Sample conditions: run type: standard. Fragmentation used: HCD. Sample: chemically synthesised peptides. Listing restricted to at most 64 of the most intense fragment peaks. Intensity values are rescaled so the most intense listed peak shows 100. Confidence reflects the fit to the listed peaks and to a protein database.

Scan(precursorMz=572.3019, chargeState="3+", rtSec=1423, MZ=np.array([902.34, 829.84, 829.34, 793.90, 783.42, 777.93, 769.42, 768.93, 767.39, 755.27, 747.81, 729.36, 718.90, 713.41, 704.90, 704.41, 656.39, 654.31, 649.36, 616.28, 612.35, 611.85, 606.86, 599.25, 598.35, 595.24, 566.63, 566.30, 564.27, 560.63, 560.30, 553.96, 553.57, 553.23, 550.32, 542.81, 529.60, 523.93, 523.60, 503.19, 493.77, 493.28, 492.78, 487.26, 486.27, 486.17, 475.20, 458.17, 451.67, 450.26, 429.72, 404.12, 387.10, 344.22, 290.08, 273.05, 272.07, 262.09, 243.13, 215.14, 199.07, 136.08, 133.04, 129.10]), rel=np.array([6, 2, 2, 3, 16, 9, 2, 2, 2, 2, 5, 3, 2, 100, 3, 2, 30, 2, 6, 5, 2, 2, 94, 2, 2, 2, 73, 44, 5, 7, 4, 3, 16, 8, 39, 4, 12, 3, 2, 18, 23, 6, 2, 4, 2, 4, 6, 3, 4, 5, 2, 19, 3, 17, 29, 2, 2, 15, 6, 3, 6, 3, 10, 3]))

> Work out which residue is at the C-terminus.
K = lysine.

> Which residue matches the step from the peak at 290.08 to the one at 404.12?
Delta = 114.04; match: asparagine (N) (residue mass 114.04).

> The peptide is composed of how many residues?
Its length is 14 residues.

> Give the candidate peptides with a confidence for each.
1) C(+57.02)ENVLLSPDERRVK [confident]

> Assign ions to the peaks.
344.22 (y5^2), 450.26 (y7^2), 493.77 (y8^2), 550.32 (y9^2), 606.86 (y10^2), 656.39 (y11^2), 713.41 (y12^2), 777.93 (y13^2), 290.08 (b2), 404.12 (b3), 503.19 (b4), 616.28 (b5), 729.36 (b6), 129.10 (y1-H2O), 598.35 (y10-NH3^2), 704.41 (y12-H2O^2), 704.90 (y12-NH3^2), 768.93 (y13-H2O^2), 769.42 (y13-NH3^2), 272.07 (b2-H2O), 387.10 (b3-NH3), 486.17 (b4-NH3), 599.25 (b5-NH3), 133.04 (a1), 262.09 (a2), 475.20 (a4), 566.30 (precursor-H2O^3), 566.63 (precursor-NH3^3)

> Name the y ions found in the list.
y5, y7, y8, y9, y10, y11, y12 and y13.

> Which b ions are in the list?
b2, b3, b4, b5 and b6.

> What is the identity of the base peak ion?
The annotation at m/z 713.41 is y12^2, which stands for the last 12 residues (NVLLSPDERRVK), charge 2+.

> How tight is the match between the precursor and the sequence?
The error is +0.4 ppm relative to the theoretical m/z of 572.3017.